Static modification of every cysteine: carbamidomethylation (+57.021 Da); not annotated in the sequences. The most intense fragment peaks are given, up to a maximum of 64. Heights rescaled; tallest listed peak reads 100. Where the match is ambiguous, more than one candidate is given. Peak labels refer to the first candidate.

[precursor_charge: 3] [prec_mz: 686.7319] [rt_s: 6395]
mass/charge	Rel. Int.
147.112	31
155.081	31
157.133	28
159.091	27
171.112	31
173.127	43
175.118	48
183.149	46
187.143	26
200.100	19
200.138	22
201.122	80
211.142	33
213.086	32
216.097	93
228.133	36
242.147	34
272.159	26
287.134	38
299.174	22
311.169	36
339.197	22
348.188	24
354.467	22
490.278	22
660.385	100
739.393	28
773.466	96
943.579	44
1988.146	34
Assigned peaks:
175.118: y1
216.097: b2
242.147: internal-LAG
272.159: internal-ALS
287.134: b3
348.188: internal-TFV
490.278: y4
660.385: y6
773.466: y7
943.579: y9
What it could be:
#1 TNALSTFVPLAGIIGLMLAR - 90%
Elemental formula: C94H160N24O25S
Explained intensity: 45%
Cleavages seen: 7 of 19
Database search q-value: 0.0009
Protein match: Acyltransferase 3 domain-containing protein (PTTT1_LOCUS52966, A0A8J9TNS5)
Protein's organism: Phaeodactylum tricornutum
Residues the ladder does not order: T1-N2, L4-A11, G12-I13, G15-L16, M17-A19

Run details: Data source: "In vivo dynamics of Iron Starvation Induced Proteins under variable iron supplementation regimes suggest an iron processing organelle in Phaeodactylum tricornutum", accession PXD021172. Sample organism: Phaeodactylum tricornutum. Conditions of this sample: material: cells. Digestion enzyme: trypsin. The spectra were recorded on Q Exactive Plus.